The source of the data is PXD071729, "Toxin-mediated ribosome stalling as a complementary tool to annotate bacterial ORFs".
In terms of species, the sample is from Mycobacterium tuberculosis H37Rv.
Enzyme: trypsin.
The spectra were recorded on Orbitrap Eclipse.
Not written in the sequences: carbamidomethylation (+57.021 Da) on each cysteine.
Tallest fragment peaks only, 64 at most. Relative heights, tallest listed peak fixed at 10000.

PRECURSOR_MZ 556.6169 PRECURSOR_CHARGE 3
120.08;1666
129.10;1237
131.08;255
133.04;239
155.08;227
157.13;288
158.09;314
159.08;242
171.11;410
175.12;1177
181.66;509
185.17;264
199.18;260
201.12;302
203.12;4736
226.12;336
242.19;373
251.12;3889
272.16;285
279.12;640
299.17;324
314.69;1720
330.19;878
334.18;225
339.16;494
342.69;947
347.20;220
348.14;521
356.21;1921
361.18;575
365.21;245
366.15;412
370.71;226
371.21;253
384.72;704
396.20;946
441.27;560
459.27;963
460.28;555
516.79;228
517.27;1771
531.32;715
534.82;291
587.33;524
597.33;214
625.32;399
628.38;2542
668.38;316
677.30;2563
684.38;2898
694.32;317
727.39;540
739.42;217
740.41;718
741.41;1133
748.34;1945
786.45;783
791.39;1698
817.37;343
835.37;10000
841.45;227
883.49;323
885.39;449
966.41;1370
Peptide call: ILDENGNEVPQGAVGR, 90%
Formula: C69H114N22O26 | Precursor error: +0.8 ppm | Bond coverage: 5 of 15 | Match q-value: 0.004 | Precursor neutral mass: 1666.829 Da
Peak identities:
  175.12 y1
  459.27 y5
  587.33 y6
  684.38 y7
  342.69 y7²⁺
  885.39 b8
  158.09 y1-NH3
  334.18 y7-NH3²⁺
  199.18 a2
Likely co-fragmented peptide: FMSACGVADR, 2+, precursor 557.24. Ions: b2 279.12, y3 361.18, b3 366.15, y5 517.27, y6 677.30, y7 748.34, y8 835.37, y9 966.41